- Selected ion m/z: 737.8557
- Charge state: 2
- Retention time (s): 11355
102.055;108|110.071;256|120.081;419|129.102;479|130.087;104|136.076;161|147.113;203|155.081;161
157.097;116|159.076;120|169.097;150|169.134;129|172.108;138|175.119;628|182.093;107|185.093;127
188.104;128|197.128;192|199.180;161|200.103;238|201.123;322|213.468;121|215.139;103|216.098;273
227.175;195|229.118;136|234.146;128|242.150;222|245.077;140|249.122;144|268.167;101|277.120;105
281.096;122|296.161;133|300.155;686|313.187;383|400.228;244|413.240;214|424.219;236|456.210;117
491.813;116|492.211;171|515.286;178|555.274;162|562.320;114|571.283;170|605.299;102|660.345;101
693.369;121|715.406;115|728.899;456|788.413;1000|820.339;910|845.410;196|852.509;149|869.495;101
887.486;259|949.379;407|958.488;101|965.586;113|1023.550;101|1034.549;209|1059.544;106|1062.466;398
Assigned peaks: y1 +R (175.12), y6 (820.34), y7 +E (949.38), y8 +L (1062.47), b3 +ADL (300.16), b4 +L (413.24), a2 (159.08), imm E (102.06), imm H (110.07), imm Y (136.08)
Plausible peptides:
1) ADLLLEPC[Carboxymethyl]SHYR: probable
Molecular formula: C64H99N17O21S
Mass error: +3.1 ppm
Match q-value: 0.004
Residues the ladder does not order: A1-L3, P7-Y11

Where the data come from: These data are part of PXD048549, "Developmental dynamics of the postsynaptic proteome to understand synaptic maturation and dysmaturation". The study's record names Callithrix jacchus and Mus musculus. Sample details: health: normal; time: adult; extract: postsynaptic density fraction. Protein digestion was performed with trypsin. Fragmentation was carried out by HCD, with Q Exactive HF-X as the instrument.